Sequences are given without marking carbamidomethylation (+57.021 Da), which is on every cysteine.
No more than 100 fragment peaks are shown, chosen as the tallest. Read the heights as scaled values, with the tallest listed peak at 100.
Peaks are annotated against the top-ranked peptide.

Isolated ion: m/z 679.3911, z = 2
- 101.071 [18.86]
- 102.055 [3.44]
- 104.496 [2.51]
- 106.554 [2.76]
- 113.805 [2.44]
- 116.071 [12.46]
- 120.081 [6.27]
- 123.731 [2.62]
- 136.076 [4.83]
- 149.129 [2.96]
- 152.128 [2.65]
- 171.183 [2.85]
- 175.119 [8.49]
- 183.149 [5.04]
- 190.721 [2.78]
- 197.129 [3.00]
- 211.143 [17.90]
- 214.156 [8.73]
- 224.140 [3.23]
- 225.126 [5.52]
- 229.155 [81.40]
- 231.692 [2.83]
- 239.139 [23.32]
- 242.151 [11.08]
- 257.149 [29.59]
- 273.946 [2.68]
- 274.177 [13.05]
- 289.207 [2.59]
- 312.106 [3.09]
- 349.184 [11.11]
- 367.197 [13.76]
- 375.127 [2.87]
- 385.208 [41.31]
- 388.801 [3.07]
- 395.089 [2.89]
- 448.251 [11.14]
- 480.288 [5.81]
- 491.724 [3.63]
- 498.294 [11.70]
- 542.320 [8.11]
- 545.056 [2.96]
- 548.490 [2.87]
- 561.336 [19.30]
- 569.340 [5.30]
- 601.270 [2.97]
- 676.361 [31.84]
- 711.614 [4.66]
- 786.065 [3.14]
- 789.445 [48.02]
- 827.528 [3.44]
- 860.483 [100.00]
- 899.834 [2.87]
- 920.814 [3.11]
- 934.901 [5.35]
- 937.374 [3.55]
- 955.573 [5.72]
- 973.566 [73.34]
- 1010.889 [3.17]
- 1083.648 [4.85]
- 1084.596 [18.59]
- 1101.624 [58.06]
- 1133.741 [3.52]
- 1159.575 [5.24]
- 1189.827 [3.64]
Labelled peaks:
immonium Q: 101.071
a1: 116.071
y1: 175.119
internal LQ-CO: 214.156
a2: 229.155
b2-H2O: 239.139
internal LQ: 242.151
b2: 257.149
y3: 349.184
b3-H2O: 367.197
b3: 385.208
y4: 448.251
b4: 498.294
y5: 561.336
y6: 676.361
y7: 789.445
y8: 860.483
y9: 973.566
y10-NH3: 1084.596
y10: 1101.624
Putative peptide: [Acetyl]-TLQLALDLVSSR (confident)
Chemical formula: C59H104N16O20 | Share of listed intensity explained: 77% | Bond coverage: 9 of 11 | Neutral mass: 1356.768 Da

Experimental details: Sample species: Homo sapiens. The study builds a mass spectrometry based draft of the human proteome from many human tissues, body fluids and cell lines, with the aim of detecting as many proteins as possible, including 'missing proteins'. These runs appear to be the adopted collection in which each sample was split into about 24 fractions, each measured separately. Digestion of the proteins employed trypsin. Precursor fragmentation: HCD.